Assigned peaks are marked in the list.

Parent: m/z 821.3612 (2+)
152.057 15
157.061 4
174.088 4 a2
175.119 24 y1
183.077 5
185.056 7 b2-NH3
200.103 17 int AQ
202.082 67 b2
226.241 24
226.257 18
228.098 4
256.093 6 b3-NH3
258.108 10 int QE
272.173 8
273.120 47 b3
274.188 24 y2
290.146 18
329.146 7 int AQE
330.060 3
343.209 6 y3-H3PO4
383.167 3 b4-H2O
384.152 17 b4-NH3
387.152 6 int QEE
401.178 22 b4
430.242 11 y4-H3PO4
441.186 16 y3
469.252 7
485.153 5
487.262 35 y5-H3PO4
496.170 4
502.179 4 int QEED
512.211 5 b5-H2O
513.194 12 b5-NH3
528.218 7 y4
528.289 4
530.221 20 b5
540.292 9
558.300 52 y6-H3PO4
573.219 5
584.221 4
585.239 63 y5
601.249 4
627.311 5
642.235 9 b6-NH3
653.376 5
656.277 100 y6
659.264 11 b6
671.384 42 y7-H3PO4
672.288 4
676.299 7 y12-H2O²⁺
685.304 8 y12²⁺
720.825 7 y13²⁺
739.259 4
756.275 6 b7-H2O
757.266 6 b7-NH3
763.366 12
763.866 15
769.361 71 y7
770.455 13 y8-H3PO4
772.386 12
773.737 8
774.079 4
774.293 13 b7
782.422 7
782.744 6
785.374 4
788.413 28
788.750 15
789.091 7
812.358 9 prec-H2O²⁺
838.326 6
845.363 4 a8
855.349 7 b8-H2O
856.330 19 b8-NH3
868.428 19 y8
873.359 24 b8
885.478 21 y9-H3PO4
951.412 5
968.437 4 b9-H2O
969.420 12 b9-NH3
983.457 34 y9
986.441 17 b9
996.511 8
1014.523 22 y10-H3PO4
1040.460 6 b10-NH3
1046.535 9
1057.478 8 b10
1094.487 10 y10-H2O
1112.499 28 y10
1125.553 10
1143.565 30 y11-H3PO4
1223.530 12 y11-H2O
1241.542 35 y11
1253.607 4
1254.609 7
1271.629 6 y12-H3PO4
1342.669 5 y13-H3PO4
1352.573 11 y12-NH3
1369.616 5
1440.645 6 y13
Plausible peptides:
1. SNAQEEDVIAGSS[+79.9663]VR: 98%
Modifications: phosphorylation on S13
Error: +2.2 ppm
Explained intensity: 77%
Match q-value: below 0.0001
Precursor neutral mass: 1640.708 Da
Residues the ladder does not order: S1-N2

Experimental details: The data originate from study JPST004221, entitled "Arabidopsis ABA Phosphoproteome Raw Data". In terms of species, the sample is from Arabidopsis thaliana. The sample: strain: Col-0; genotype: wild type; material: shoot; treatment: abscisic acid (ABA); dose: 50 µM; time: 90 min; extract: phosphopeptide enrichment (HAMMOC). Digestion enzyme: trypsin. Instrument: Q Exactive (fragmentation by HCD).